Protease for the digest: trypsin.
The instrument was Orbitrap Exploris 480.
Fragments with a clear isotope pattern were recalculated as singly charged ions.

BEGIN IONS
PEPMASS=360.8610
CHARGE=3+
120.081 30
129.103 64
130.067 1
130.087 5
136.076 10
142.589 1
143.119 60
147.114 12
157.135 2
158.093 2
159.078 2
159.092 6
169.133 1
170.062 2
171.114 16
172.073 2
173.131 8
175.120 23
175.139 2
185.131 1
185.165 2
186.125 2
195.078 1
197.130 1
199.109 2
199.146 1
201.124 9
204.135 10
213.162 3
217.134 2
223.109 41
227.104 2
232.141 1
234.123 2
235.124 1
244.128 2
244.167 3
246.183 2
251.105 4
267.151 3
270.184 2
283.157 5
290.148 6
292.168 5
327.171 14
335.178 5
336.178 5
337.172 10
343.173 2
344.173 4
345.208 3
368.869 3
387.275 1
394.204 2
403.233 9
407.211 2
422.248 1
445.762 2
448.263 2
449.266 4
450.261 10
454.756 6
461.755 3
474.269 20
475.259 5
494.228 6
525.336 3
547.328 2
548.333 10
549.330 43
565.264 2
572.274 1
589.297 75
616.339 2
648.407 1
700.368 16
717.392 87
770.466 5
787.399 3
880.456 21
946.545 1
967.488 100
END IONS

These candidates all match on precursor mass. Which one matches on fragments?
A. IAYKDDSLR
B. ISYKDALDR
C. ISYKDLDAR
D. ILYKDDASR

Option B. Matches among the b and y ions: 3 for A, 9 for B, 7 for C and 2 for D.

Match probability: 99%
Interpreted peaks:
- 175.120: y1 +R
- 290.148: y2 +D
- 403.233: y3 +L
- 474.269: y4 +A
- 589.297: y5 +D
- 717.392: y6 +K
- 880.456: y7 +Y
- 967.488: y8 +S
- 201.124: b2 +IS
- 158.093: y1-NH3
- 572.274: y5-NH3
- 700.368: y6-NH3
- 475.259: b4-NH3
- 173.131: a2
- 223.109: SY-CO internal
- 251.105: SY internal
- 292.168: YK internal
- 494.228: SYKD internal
- 136.076: imm(Y)